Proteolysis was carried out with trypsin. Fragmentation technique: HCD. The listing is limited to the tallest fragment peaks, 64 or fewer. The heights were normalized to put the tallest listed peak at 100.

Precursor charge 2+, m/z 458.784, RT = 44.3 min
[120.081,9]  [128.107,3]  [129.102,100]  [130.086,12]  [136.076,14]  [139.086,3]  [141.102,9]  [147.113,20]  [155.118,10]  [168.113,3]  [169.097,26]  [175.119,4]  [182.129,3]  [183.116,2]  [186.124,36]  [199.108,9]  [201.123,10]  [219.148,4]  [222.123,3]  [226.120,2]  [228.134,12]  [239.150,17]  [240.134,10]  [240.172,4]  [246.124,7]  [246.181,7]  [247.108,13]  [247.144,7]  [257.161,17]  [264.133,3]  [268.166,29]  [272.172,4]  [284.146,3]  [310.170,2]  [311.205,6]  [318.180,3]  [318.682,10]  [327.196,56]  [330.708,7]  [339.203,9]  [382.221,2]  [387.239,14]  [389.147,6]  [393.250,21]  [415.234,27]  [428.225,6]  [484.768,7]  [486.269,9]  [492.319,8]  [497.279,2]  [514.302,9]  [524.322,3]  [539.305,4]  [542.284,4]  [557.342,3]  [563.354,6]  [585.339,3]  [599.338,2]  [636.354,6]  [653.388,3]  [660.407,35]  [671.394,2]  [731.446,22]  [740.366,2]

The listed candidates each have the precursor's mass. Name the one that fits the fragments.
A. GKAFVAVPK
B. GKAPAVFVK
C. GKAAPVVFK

GKAPAVFVK, listed as B. Matched ions (b and y): 6 for A, 12 for B and 9 for C.

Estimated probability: 0.99
Peak assignments:
- y1, 147.11
- y2, 246.18
- y3, 393.25
- y4, 492.32
- y5, 563.35
- y6, 660.41
- y6^2, 330.71
- y7, 731.45
- b2, 186.12
- b3, 257.16
- b6, 524.32
- b7, 671.39
- y1-18, 129.10
- y1-17, 130.09
- b2-18, 168.11
- b2-17, 169.10
- b3-18, 239.15
- b3-17, 240.13
- b7-18^2, 327.20
- internal-VF-28, 219.15
- internal-VF, 247.14
- internal-PAV, 268.17
- internal-AVF, 318.18
- internal-APAV, 339.20
- internal-PAVF, 415.23
- internal-PAVFV, 514.30
- F immonium, 120.08